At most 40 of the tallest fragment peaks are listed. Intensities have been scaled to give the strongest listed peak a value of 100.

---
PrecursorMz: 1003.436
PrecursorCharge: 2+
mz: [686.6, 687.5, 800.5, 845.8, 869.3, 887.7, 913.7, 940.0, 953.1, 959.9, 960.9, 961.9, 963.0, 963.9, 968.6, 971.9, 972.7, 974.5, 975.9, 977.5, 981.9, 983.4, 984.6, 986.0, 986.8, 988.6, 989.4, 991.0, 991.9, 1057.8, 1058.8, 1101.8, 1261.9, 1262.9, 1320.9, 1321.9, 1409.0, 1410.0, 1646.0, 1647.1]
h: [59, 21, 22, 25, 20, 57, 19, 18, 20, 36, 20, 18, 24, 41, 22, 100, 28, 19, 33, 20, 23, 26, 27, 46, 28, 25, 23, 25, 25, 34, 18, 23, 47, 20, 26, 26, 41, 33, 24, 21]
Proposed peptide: YGM[Oxidation]TEFGM[Oxidation]GLSNPLDGER
Probability: 90%
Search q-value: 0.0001
Order not shown by the fragments: Y1-E5, G7-M8, G9-L10, P13-D15, G16-R18
Ions assigned: y6 = 686.6, y7 = 800.5, y8 = 887.7, y10 = 1057.8, y12 = 1261.9, y13 = 1409.0, b12 = 1320.9, b15 = 1646.0, b9-H2O = 988.6, b10-H2O = 1101.8, y6 13C = 687.5, y10 13C = 1058.8, y12 13C = 1262.9, b12 13C = 1321.9, y13 13C = 1410.0, b15 13C = 1647.1

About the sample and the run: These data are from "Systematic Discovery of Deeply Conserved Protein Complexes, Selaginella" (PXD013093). Source organism: Selaginella moellendorffii. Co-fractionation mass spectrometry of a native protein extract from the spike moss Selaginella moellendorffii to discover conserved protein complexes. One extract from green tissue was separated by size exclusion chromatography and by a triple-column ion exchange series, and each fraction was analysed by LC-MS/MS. Experimental condition: run type: fraction series; material: green tissue; extract: native protein extract, size exclusion chromatography; fraction: SEC fraction 26. Protein cleavage by trypsin. Note that the instrument was Orbitrap Fusion Lumos. Fragment tolerance: 0.5 m/z.